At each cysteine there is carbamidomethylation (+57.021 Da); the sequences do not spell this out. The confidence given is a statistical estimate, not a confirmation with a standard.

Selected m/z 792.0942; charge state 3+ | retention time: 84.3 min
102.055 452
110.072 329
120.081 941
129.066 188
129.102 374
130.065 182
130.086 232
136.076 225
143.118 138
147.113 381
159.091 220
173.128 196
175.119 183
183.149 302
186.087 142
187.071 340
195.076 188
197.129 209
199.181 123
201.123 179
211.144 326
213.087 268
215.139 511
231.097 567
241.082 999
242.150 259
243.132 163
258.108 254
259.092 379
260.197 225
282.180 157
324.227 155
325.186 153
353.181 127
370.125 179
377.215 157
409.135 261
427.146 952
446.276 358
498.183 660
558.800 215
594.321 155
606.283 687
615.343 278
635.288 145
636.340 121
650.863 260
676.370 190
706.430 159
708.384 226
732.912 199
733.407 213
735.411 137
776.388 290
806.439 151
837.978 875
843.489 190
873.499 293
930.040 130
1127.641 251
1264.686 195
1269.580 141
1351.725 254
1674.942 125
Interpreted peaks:
- y1 +K, 147.113
- y2 +I, 260.197
- y3 +W, 446.276
- y5 +FL, 706.430
- y6 +H, 843.489
- y9 +GQV, 1127.641
- y10 +H, 1264.686
- y11 +S, 1351.725
- y11^2, 676.370
- y12^2 +L, 732.912
- y14 +PL, 1674.942
- y14^2, 837.978
- y15^2 +A, 873.499
- y16^2 +L, 930.040
- b2 +EE, 259.092
- y1-H2O, 129.102
- y1-NH3, 130.086
- b2-H2O, 241.082
- b3-H2O, 370.125
- b4-H2O, 427.146
- b5-H2O, 498.183
- a1, 102.055
- a2, 231.097
- internal GA, 129.066
- internal LS-CO, 173.128
- internal PL-CO, 183.149
- internal GQ, 186.087
- internal EG, 187.071
- internal LS, 201.123
- internal PL, 211.144
- internal GAL, 242.150
- internal EGA, 258.108
- internal LAP, 282.180
- internal PLL, 324.227
- immonium H, 110.072
- immonium F, 120.081
- immonium W, 159.091
- y12^2 isotope, 733.407
Suggested sequence: EEEGALAPLLSHGQVHFLWIK
Match probability: 0.99
Calculated monoisotopic mass: 2373.2481 Da
Explained intensity: 69%
Backbone bonds with an ion: 13 of 20
Organism: Homo sapiens

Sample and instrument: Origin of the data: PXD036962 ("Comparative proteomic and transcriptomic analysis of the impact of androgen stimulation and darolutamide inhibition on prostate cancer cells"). The biological material was derived from Homo sapiens. Cleavage enzyme: trypsin. Recorded with HCD fragmentation (instrument: Q Exactive Plus).